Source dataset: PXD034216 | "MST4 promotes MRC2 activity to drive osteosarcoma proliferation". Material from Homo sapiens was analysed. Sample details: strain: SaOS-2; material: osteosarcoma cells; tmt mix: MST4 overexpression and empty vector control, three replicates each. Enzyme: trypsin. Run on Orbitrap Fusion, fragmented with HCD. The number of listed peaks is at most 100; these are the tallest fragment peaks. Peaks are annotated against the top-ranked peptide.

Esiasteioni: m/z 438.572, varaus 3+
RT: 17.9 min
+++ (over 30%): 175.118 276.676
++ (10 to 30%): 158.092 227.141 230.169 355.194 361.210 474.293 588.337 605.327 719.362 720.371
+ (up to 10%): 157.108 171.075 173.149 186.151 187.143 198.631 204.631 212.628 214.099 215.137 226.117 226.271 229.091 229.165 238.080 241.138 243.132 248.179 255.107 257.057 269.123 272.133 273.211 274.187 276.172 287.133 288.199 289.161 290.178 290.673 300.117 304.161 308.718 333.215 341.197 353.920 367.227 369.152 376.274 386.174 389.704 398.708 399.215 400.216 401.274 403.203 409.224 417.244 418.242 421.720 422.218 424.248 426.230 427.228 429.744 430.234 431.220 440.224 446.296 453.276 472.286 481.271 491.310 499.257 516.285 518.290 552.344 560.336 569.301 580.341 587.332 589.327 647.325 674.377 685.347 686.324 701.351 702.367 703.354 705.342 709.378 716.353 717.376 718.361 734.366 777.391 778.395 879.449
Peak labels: y1-H2O = 157.108 | y1-NH3 = 158.092 | y1 = 175.118 | b1^2 = 212.628 | whole tag = 230.169 | b2^2 = 241.138 | y2-NH3 = 287.133 | b3^2 = 290.673 | y2 = 304.161 | b4^2 = 355.194 | b5-H2O^2 = 389.704 | b5^2 = 398.708 | y3-NH3 = 400.216 | y3 = 417.244 | b1 = 424.248 | b6-H2O^2 = 440.224 | a2 = 453.276 | b2 = 481.271 | y4 = 518.290 | a3 = 552.344 | b3 = 580.341 | y5 = 605.327 | b4 = 709.378 | y6-H2O = 716.353 | y6 = 734.366 | b5-H2O = 778.395 | b6-H2O = 879.449
Assignment: (+229.16)-H(+57.02)GVESTLER 0.90
Mods: a TMT 6/10/11-plex tag on the N-terminus and carbamidomethylation on H1 | Intensity explained: 34% | Bonds covered: 8 of 8 | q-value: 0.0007 | Protein: Eukaryotic translation initiation factor 4 gamma 1 (EIF4G1, Q04637) | Location: 1281-1289